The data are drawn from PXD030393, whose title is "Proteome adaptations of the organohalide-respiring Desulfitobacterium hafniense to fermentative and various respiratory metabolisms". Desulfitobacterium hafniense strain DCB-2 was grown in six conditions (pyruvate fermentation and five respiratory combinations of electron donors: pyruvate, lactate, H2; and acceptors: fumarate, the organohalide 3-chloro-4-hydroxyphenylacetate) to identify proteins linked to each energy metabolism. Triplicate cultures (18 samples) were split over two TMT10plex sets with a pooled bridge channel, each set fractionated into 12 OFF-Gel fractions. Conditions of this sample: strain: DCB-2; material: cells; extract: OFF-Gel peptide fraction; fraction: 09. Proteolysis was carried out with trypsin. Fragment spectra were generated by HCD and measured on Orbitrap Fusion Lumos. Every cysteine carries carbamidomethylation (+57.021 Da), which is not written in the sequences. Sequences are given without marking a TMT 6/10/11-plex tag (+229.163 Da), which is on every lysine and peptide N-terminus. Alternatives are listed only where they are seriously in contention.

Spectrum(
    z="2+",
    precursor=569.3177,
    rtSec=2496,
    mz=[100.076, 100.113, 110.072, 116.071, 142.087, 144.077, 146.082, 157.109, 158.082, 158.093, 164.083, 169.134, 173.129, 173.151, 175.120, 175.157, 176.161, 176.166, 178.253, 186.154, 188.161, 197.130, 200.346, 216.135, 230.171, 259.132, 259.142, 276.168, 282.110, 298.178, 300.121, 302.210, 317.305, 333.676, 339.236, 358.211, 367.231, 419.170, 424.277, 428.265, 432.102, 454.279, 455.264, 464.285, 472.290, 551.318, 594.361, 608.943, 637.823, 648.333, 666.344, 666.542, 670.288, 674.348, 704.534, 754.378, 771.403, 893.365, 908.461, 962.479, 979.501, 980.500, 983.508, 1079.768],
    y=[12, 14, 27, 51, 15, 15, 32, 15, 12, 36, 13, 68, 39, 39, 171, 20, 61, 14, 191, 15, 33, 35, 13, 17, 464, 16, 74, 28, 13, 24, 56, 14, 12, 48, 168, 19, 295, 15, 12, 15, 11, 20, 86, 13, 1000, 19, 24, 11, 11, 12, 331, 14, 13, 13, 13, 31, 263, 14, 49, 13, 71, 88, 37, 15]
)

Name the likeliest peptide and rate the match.
1) HPSDPVTR (very high)

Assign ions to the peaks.
472.29: y4, 230.17: intact tag, 666.34: b4, 367.23: b1, 771.40: y7, 175.12: y1, 339.24: a1, 455.26: y4-NH3, 259.14: y2-NH3, 169.13: int. PV-CO, 300.12: int. PSD, 333.68: b4++, 158.09: y1-NH3, 197.13: int. PV, 754.38: y7-NH3, 276.17: y2, 110.07: imm. H, 298.18: int. PVT, 454.28: y4-H2O, 358.21: y3-NH3, 551.32: b3, 157.11: y1-H2O, 674.35: y6, 464.29: b2, 282.11: int. PSD-H2O, 648.33: b4-H2O

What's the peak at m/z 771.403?
m/z 771.403 corresponds to y7, i.e. the last 7 residues (PSDPVTR), charge 1+.

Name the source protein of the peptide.
Anthranilate synthase (Dhaf_4375, B8FVH8), residues 196 to 203.